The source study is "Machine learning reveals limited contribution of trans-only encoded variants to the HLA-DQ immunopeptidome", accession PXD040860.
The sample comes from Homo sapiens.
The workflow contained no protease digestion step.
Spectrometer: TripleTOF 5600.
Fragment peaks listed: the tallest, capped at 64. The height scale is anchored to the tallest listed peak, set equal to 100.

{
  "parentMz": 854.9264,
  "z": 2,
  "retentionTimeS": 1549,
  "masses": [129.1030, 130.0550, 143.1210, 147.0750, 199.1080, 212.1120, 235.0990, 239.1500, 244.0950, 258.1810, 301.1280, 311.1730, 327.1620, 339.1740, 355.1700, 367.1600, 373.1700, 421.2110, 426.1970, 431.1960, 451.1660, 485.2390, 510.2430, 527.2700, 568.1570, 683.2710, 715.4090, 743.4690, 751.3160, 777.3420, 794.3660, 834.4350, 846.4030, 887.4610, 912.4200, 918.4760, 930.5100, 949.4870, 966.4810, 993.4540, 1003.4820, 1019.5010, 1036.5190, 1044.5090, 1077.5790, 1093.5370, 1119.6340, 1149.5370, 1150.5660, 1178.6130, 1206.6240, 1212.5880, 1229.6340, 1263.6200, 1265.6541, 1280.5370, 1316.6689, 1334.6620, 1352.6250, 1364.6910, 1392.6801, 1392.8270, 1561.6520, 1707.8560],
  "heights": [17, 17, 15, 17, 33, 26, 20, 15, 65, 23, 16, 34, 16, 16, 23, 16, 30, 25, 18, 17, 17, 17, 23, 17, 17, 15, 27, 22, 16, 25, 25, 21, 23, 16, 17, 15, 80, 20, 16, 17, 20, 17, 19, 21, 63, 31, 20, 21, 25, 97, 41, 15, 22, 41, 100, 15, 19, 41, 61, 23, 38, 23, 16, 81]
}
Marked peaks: 1265.6541 (y11) | 1178.6130 (y10) | 930.5100 (y8) | 244.0950 (b3) | 1077.5790 (y9) | 1334.6620 (y12-H2O) | 1263.6200 (b12) | 1392.6801 (b13) | 373.1700 (DGIS internal) | 715.4090 (y6) | 1150.5660 (b11) | 1364.6910 (a13) | 846.4030 (precursor-NH3++) | 426.1970 (b5-H2O) | 147.0750 (y1)
Suggested sequence: ADGISSTFSQRIEGLQ (99%)
Mods: none
Elemental formula: C72H117N21O27
Matched intensity: 39%
Bonds covered: 10 of 15
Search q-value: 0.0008
Protein match: Integrin alpha-4 (ITGA4, P13612)
Position in protein: 407-422
Organism: Homo sapiens
Measured neutral mass: 1707.838 Da